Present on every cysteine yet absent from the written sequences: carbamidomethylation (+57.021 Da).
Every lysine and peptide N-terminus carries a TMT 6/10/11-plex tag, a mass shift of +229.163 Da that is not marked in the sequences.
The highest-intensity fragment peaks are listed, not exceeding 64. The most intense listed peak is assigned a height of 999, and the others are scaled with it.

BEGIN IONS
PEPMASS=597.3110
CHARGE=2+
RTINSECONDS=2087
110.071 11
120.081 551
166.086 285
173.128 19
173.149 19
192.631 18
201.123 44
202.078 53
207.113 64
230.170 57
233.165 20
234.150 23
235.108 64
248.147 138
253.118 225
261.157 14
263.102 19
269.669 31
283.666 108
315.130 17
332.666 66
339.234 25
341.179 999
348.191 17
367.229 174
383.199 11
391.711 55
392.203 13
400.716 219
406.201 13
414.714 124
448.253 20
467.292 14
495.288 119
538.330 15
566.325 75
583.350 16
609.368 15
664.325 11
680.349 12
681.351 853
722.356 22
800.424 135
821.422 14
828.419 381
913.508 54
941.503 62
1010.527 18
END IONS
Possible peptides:
  HQADFLSF (99%)
Molecular formula: C53[13C]4H81N12[15N]O15; Error: -0.4 ppm; Intensity explained: 83%; Bond coverage: 7 of 7; Neutral mass: 1192.607 Da; Residues the ladder does not order: none
Marked peaks: 110.071 (H immonium), 120.081 (F immonium), 166.086 (y1), 173.128 (LS-CO internal), 201.123 (LS internal), 230.170 (whole tag), 235.108 (y2-H2O), 253.118 (y2), 263.102 (DF internal), 315.130 (QAD internal), 332.666 (b4-NH3++), 339.234 (a1), 341.179 (b4++), 348.191 (y3-H2O), 367.229 (b1), 406.201 (b5-NH3++), 414.714 (b5++), 467.292 (a2), 495.288 (b2), 538.330 (a3), 566.325 (b3), 664.325 (b4-NH3), 681.351 (b4), 800.424 (a5), 828.419 (b5), 913.508 (a6), 941.503 (b6), 1010.527 (b7-H2O)

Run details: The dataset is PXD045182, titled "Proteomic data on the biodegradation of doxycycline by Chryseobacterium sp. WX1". The sample is from Chryseobacterium sp. P567. Recorded for this sample: strain: WX1; material: cells; time: 24 h; medium: doxycycline degradation medium. Digested with trypsin. Fragmentation by HCD; spectra measured on Orbitrap Exploris 480.